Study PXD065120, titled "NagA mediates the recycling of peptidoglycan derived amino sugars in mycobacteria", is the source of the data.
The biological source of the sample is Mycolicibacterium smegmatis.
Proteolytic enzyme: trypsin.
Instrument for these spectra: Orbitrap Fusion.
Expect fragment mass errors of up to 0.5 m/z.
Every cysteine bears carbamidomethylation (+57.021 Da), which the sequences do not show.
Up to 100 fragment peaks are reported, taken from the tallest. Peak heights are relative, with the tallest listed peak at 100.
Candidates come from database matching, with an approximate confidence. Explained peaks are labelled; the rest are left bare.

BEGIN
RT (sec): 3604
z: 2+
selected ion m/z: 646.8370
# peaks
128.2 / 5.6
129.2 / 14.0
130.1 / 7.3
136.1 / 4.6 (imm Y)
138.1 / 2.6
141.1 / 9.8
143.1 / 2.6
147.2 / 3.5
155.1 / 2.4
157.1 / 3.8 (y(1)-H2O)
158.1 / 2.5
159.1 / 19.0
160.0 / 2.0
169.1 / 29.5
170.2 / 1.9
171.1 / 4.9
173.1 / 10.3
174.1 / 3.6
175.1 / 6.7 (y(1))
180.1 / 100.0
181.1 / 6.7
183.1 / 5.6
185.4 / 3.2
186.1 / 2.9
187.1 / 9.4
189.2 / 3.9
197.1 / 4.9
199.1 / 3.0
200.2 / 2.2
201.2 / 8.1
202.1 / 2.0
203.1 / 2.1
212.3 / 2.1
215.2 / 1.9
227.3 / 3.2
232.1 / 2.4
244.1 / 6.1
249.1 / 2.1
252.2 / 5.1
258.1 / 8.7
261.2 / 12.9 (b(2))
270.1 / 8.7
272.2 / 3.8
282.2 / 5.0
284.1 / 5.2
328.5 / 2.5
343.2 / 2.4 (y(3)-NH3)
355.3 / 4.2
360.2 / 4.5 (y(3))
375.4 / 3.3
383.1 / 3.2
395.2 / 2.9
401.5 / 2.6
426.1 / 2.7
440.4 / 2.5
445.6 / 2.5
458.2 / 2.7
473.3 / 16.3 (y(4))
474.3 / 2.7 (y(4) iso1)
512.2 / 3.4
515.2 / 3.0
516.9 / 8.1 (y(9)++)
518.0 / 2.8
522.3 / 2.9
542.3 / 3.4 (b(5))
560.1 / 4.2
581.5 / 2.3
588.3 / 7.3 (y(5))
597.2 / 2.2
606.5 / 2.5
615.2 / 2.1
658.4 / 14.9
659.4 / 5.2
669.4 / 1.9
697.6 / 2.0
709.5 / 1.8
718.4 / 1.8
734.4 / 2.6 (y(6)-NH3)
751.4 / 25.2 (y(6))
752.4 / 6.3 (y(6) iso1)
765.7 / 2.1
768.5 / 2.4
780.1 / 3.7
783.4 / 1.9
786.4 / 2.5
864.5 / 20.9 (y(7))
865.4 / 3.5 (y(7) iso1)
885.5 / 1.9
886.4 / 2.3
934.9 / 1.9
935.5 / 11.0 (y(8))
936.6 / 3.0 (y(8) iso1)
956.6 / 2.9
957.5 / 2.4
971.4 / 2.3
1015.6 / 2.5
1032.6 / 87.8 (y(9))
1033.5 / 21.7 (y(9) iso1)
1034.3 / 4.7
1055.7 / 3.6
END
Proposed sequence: LM(+15.99)PAIYDLANR 0.99
Elemental formula: C57H93N15O17S
Theoretical neutral mass: 1291.6595 Da